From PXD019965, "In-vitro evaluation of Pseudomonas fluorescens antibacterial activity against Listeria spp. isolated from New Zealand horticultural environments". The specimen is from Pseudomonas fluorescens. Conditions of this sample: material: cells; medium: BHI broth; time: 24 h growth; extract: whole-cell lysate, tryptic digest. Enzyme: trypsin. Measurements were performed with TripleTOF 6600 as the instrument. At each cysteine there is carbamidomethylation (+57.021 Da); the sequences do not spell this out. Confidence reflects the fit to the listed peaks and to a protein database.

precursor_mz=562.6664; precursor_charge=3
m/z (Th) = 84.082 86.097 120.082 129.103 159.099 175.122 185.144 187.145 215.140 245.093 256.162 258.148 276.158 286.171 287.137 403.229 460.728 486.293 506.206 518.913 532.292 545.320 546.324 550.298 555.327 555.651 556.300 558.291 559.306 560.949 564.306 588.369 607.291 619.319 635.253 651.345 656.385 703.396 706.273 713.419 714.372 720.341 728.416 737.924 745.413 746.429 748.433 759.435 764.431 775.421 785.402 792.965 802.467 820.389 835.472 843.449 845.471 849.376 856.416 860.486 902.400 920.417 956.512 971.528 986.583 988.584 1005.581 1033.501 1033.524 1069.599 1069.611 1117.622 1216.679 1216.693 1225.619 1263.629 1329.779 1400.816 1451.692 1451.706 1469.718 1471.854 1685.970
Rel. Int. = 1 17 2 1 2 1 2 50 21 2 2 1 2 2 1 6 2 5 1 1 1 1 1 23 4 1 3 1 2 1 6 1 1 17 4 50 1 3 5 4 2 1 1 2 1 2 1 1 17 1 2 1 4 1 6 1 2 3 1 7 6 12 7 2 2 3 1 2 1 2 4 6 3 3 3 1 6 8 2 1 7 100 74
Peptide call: TIAALVEKFNLPIEK
Estimated confidence: near certain, 99%
Modified residues: none | Backbone bonds with an ion: 11 of 14 | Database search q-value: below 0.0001 | Source protein: Proline--tRNA ligase (proS, Q3KH16) | Position in protein: 262-276 | Measured neutral mass: 1684.977 Da | Order not shown by the fragments: N10-L11, P12-I13, E14-K15
Annotation: 84.08 is immonium K-NH3, 86.10 is immonium L/I, 120.08 is immonium F, 129.10 is y(1)-H2O, 187.15 is a(2), 215.14 is b(2), 258.15 is y(2)-H2O, 276.16 is y(2), 486.29 is y(4), 656.39 is y(11)-H2O++, 713.42 is y(6), 792.97 is y(14)++, 860.49 is y(7), 988.58 is y(8), 1069.60 is b(10)-H2O, 1117.62 is y(9), 1216.69 is y(10), 1329.78 is y(11), 1400.82 is y(12), 1471.85 is y(13)